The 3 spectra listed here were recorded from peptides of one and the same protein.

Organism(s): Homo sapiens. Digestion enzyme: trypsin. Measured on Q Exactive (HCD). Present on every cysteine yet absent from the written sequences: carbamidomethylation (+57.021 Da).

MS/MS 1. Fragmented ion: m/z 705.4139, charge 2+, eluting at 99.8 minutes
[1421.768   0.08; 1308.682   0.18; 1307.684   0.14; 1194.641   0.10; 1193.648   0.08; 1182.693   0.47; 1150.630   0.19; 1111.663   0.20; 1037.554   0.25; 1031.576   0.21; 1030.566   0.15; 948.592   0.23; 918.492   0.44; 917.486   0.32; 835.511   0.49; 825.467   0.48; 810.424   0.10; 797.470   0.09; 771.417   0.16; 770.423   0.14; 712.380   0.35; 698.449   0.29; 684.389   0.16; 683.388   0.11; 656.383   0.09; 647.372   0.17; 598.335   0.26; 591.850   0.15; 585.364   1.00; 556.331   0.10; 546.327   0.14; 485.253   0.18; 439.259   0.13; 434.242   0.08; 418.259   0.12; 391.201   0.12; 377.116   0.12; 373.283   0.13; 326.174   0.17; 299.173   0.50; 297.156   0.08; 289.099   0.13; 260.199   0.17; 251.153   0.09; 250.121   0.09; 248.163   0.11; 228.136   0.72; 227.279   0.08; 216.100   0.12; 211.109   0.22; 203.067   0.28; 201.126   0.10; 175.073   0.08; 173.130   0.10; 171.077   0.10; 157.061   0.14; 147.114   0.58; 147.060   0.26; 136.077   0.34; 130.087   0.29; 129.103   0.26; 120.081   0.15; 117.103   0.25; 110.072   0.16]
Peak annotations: y1 +K 147.114 | y2 +I 260.199 | y3 +I 373.283 | y5 +PD 585.364 | y6 +I 698.449 | y7 +H 835.511 | y7^2+ 418.259 | y8 +L 948.592 | y9 +Y 1111.663 | y9^2+ 556.331 | y10 +A 1182.693 | y10^2+ 591.850 | b2 +VQ 228.136 | b3 +A 299.173 | b6 +YLH 712.380 | b7 +I 825.467 | b9 +PD 1037.554 | b10 +I 1150.630 | y1-H2O 129.103 | y1-NH3 130.087 | y11-NH3^2+ 647.372 | b2-NH3 211.109 | a6 684.389 | a7 797.470 | int. LH 251.153 | int. IPD 326.174 | int. IPDI 439.259 | int. AYLH 485.253 | imm H 110.072 | imm Y 136.077
Interpretation: VQAYLHIPDIIK (firm, 99%)

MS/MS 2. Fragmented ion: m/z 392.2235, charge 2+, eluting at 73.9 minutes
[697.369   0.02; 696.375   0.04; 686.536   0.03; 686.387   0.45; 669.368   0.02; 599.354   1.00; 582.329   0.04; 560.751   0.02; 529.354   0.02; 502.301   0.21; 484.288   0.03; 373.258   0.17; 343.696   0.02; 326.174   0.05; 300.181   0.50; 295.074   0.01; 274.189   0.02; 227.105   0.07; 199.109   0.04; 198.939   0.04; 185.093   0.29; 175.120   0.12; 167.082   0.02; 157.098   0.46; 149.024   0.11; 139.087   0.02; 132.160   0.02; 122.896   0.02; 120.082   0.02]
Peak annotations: y1 +R 175.120 | y2 +V 274.189 | y3 +V 373.258 | y4 +E 502.301 | y5 +P 599.354 | y5^2+ 300.181 | y6 +S 686.387 | y6^2+ 343.696 | b2 +PS 185.093 | y4-H2O 484.288 | y5-NH3 582.329 | b2-H2O 167.082 | a2 157.098 | int. PE-CO 199.109 | int. PE 227.105 | int. PEV 326.174
Interpretation: PSPEVVR (firm, 99%)

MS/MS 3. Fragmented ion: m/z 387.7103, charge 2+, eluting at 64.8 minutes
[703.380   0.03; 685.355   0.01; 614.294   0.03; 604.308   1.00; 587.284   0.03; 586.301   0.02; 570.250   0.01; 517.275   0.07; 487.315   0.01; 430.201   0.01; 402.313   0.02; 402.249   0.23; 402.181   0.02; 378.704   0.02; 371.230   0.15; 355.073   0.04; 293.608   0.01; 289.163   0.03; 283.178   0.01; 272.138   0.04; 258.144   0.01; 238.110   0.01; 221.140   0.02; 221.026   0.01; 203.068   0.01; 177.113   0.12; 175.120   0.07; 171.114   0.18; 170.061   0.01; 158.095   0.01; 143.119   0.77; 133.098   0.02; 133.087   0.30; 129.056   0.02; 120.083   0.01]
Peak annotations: y1 +R 175.120 | y2 +N 289.163 | y3 +L 402.249 | y4 +D 517.275 | y5 +S 604.308 | y6 +V 703.380 | b2 +AV 171.114 | b3 +S 258.144 | y1-NH3 158.095 | y2-NH3 272.138 | y5-H2O 586.301 | y5-NH3 587.284 | a2 143.119 | precursor-H2O^2+ 378.704 | int. SD 203.068
Interpretation: AVSDLNR (firm, 99%)

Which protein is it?
Pyruvate carboxylase, mitochondrial (PC, P11498).

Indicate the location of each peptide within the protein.
VQAYLHIPDIIK (93-104), PSPEVVR (141-147), AVSDLNR (1064-1070).

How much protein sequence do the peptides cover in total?
Coverage 2% (26/1178 residues).